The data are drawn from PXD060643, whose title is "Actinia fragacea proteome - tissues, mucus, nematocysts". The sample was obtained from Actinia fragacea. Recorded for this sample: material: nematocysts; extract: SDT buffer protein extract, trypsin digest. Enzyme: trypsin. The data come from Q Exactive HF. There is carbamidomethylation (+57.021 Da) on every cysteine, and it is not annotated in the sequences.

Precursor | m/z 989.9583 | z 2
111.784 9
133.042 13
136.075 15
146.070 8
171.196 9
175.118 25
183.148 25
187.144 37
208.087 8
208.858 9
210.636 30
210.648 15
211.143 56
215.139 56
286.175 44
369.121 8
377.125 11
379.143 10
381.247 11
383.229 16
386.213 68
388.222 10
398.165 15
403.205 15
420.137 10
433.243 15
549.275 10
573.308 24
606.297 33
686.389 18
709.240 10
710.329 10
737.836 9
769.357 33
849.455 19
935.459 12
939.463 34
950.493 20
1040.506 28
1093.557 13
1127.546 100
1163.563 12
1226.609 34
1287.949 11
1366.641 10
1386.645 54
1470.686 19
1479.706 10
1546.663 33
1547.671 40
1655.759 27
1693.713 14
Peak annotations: -
Sequence: none found
Measured neutral mass: 1977.902 Da